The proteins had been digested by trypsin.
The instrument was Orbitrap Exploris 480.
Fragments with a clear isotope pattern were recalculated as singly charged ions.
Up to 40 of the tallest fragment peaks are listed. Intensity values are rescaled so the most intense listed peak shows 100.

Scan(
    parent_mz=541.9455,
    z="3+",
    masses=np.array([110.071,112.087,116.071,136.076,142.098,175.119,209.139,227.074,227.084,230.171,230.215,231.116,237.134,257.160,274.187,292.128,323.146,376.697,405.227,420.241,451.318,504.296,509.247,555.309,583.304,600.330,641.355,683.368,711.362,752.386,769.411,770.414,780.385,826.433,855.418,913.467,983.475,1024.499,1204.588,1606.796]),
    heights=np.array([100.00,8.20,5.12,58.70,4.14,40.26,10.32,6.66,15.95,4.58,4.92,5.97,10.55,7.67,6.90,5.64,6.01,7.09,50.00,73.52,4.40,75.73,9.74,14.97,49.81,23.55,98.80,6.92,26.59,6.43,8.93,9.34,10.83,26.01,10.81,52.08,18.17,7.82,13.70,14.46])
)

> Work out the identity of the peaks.
110.071 (immonium H) | 112.087 (immonium R-17) | 136.076 (immonium Y) | 175.119 (y1) | 209.139 (int. HV-28) | 231.116 (int. VM) | 237.134 (int. HV) | 257.160 (y2-17) | 274.187 (y2) | 292.128 (int. YQ) | 323.146 (int. GQH) | 376.697 (y6-17^2) | 405.227 (y3) | 420.241 (b1) | 504.296 (y4) | 555.309 (a2) | 583.304 (b2) | 641.355 (y5) | 683.368 (a3) | 711.362 (b3) | 752.386 (y6-17) | 769.411 (y6) | 780.385 (b4-18) | 826.433 (y7) | 855.418 (b5) | 913.467 (y8) | 983.475 (b6) | 1024.499 (y9-17) | 1204.588 (y10)

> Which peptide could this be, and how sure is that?
1. [TMTpro]-DYQSGQHVMVR, 99%

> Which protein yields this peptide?
Vesicle-fusing ATPase (Nsf, Q9QUL6), residues 28 to 38.